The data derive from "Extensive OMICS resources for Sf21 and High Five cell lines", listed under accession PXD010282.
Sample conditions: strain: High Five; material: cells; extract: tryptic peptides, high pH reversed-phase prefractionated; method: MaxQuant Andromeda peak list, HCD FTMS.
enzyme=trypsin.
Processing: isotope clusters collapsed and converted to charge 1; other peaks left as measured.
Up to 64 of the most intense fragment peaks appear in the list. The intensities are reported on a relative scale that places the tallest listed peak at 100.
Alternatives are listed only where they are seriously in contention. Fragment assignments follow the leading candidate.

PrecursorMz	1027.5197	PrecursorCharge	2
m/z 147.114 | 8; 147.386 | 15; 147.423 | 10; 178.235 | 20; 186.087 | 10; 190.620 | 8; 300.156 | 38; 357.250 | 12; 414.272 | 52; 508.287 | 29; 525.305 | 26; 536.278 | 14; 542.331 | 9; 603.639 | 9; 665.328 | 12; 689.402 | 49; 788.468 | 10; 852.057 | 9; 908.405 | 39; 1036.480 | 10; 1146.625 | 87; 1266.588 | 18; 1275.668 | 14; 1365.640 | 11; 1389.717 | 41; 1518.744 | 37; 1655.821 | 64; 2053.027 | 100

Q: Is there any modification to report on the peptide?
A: No, none.

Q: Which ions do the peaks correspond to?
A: 147.114 is y1+; 186.087 is internal QG; 300.156 is b3+; 357.250 is y3+; 414.272 is y4+; 508.287 is a5+; 525.305 is y5-NH3+; 536.278 is b5+; 542.331 is y5+; 665.328 is b6+; 689.402 is y6+; 788.468 is y7+; 908.405 is b8+; 1146.625 is y10+; 1266.588 is b11+; 1275.668 is y11+; 1365.640 is b12+; 1389.717 is y12+; 1518.744 is y13+; 1655.821 is y14+

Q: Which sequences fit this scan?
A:
1. ALDVHENEPFNVFQGPLK	99%

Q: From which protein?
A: C-terminal-binding protein isoform X1 (LOC118270708, A0A2H1W7H4, Spodoptera frugiperda), residues 289 to 306 (not unique: other genes encoding it, 1).

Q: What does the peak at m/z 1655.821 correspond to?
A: At m/z 1655.821 the ion is y14+, which denotes the last 14 residues (HENEPFNVFQGPLK), charge 1+.